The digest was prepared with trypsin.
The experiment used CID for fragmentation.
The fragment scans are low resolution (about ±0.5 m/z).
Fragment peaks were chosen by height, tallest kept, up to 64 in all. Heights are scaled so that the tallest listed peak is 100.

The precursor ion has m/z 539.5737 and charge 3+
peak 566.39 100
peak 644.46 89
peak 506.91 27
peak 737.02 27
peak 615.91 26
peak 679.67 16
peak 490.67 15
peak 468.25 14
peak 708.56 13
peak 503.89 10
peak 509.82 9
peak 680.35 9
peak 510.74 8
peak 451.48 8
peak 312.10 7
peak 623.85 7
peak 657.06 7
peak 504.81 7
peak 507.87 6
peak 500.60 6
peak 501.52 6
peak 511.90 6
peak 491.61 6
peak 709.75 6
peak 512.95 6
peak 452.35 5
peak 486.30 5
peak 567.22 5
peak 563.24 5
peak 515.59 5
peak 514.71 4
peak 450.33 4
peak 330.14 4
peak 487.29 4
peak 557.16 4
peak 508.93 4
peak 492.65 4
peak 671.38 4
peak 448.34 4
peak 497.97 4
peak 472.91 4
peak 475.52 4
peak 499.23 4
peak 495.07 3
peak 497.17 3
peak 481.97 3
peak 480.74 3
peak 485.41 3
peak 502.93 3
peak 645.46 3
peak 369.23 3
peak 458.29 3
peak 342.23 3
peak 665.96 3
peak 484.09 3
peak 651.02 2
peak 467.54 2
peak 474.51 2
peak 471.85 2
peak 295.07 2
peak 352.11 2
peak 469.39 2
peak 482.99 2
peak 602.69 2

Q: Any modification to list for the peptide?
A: Yes, it bears carbamidomethylation on C16.

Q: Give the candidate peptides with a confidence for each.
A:
#1 GSGGAGVGGDTESHLC(cam)R [confident]

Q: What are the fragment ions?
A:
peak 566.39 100 y10^2
peak 644.46 89 y12^2
peak 506.91 27 n/a
peak 737.02 27 y15^2
peak 615.91 26 y11^2
peak 679.67 16 y13^2
peak 490.67 15 n/a
peak 468.25 14 b7-H2O
peak 708.56 13 y14^2
peak 503.89 10 n/a
peak 509.82 9 n/a
peak 680.35 9 n/a
peak 510.74 8 n/a
peak 451.48 8 n/a
peak 312.10 7 n/a
peak 623.85 7 n/a
peak 657.06 7 n/a
peak 504.81 7 n/a
peak 507.87 6 n/a
peak 500.60 6 n/a
peak 501.52 6 n/a
peak 511.90 6 n/a
peak 491.61 6 n/a
peak 709.75 6 n/a
peak 512.95 6 n/a
peak 452.35 5 n/a
peak 486.30 5 b7
peak 567.22 5 n/a
peak 563.24 5 n/a
peak 515.59 5 n/a
peak 514.71 4 n/a
peak 450.33 4 n/a
peak 330.14 4 b5
peak 487.29 4 n/a
peak 557.16 4 n/a
peak 508.93 4 n/a
peak 492.65 4 n/a
peak 671.38 4 n/a
peak 448.34 4 n/a
peak 497.97 4 n/a
peak 472.91 4 n/a
peak 475.52 4 n/a
peak 499.23 4 n/a
peak 495.07 3 n/a
peak 497.17 3 n/a
peak 481.97 3 n/a
peak 480.74 3 n/a
peak 485.41 3 n/a
peak 502.93 3 n/a
peak 645.46 3 n/a
peak 369.23 3 n/a
peak 458.29 3 n/a
peak 342.23 3 n/a
peak 665.96 3 n/a
peak 484.09 3 n/a
peak 651.02 2 n/a
peak 467.54 2 n/a
peak 474.51 2 n/a
peak 471.85 2 n/a
peak 295.07 2 n/a
peak 352.11 2 n/a
peak 469.39 2 b7-H2O+i
peak 482.99 2 n/a
peak 602.69 2 n/a